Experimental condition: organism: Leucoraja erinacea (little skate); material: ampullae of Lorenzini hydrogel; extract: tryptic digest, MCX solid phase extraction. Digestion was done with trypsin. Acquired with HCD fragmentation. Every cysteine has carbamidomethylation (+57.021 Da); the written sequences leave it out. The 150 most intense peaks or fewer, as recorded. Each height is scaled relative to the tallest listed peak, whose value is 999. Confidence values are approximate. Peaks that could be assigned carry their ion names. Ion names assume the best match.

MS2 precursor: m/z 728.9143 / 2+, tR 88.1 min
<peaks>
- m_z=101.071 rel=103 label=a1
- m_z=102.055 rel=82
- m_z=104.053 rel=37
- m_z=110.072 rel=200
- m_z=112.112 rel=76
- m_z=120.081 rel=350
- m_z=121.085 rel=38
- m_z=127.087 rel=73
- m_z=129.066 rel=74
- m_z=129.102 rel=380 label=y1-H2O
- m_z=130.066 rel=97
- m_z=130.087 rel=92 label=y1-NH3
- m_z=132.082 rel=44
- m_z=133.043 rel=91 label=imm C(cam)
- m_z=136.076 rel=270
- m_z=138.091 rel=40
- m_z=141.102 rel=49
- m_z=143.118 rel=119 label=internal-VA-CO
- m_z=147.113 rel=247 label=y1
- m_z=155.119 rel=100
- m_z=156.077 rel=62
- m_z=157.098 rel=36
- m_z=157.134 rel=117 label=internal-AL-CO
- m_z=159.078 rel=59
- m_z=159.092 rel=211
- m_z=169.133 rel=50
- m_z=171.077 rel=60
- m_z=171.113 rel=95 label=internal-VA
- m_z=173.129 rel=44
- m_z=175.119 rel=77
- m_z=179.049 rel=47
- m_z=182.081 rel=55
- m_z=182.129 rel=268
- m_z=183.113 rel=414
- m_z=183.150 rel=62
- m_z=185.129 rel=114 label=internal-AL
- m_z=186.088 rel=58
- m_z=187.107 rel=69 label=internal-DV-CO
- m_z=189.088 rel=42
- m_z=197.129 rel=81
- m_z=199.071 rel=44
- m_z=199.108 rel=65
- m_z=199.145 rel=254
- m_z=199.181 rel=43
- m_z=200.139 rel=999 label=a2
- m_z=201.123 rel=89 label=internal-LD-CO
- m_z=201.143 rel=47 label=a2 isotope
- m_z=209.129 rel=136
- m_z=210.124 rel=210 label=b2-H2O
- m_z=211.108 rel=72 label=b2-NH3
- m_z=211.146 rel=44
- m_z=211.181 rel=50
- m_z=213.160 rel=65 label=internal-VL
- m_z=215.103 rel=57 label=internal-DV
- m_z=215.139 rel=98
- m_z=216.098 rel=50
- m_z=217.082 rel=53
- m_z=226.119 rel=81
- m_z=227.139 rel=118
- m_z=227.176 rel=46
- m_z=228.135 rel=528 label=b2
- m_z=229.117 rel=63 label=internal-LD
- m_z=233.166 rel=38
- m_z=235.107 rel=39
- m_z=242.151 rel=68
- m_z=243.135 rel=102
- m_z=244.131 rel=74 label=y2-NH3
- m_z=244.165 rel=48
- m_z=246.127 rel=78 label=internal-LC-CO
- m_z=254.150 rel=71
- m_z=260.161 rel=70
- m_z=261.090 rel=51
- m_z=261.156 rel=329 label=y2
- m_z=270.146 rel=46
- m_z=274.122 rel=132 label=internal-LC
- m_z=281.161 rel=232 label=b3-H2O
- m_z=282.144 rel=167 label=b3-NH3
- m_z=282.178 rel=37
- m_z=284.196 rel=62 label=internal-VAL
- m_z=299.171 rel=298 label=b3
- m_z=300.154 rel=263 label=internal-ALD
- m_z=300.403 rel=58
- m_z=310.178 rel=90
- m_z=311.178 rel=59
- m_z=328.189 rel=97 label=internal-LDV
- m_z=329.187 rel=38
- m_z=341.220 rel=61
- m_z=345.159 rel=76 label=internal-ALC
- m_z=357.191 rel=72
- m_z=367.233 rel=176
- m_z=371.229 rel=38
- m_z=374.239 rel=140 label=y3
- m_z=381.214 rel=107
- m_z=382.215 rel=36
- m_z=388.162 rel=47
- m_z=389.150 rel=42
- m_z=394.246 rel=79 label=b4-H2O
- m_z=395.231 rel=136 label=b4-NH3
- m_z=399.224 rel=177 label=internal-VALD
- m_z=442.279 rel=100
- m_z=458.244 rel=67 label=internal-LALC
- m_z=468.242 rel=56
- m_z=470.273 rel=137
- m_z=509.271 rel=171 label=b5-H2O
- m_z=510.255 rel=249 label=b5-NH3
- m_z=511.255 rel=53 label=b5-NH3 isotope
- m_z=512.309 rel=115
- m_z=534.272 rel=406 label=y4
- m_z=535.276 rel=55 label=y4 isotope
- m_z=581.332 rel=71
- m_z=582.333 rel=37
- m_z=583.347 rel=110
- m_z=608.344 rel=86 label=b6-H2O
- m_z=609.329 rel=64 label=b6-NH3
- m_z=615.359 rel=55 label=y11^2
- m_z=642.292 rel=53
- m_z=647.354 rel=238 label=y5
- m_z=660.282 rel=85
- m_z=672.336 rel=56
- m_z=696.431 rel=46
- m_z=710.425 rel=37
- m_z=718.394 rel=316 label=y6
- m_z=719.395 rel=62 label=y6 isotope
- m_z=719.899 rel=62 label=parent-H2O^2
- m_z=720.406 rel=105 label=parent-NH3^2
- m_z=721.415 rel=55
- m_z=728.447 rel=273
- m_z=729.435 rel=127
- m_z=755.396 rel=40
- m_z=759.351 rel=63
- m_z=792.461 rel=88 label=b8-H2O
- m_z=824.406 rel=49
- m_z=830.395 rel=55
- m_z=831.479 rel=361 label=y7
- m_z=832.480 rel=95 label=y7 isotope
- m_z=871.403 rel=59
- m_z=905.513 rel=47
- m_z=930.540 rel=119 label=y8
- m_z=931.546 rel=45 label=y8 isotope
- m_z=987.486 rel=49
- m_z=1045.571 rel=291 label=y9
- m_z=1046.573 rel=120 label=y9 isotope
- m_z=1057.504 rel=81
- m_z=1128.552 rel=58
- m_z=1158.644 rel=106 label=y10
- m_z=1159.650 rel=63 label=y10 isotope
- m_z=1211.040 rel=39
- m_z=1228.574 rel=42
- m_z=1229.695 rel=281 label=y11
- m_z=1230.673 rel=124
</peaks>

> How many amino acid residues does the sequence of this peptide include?
Its length is 13 residues.

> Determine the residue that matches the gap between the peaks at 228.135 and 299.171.
The gap amounts to 71.036; the matching residue is alanine (A) at residue mass 71.037.

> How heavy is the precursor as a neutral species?
The calculation (m/z − 1.00728) × 2 returns 1455.814 Da.

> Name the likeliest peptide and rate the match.
QVALDVLALCINK (confidence 99%)

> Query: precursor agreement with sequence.
Theoretical m/z 728.9132; mass error +1.4 ppm.